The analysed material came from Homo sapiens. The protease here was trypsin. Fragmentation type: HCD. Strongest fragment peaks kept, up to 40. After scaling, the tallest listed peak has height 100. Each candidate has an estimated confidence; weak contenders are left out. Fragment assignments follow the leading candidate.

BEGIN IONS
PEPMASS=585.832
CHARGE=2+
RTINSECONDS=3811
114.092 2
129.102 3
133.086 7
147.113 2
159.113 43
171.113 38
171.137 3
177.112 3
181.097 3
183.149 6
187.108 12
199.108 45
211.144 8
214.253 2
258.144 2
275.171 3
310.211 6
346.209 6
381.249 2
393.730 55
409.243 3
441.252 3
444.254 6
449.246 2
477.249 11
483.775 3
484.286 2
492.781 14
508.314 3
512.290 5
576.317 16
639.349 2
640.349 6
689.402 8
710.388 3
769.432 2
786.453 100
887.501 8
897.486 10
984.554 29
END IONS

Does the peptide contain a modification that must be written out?
No modifications to list.

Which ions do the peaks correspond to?
* 147.113 = y1
* 275.171 = y2
* 346.209 = y3
* 477.249 = y4
* 576.317 = y5
* 689.402 = y6
* 786.453 = y7
* 393.730 = y7^2
* 887.501 = y8
* 444.254 = y8^2
* 984.554 = y9
* 492.781 = y9^2
* 187.108 = b2
* 129.102 = y1-H2O
* 258.144 = y2-NH3
* 769.432 = y7-NH3
* 483.775 = y9-H2O^2
* 159.113 = a2
* 171.113 = int. PT-CO
* 181.097 = int. PT-H2O
* 183.149 = int. PL-CO
* 199.108 = int. PT
* 211.144 = int. PL
* 310.211 = int. PLV
* 409.243 = int. PTPL
* 441.252 = int. PLVM
* 508.314 = int. PTPLV
* 512.290 = int. PLVMA
* 639.349 = int. PTPLVM
* 640.349 = int. PLVMAQ

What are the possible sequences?
SVPTPLVMAQK
Confidence: very strong
Competing matches: none in contention

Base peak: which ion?
That peak, m/z 786.453, is y7: the last 7 residues (PLVMAQK), charge 1+.

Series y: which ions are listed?
y1, y2, y3, y4, y5, y6, y7, y8 and y9.

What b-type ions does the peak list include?
b2.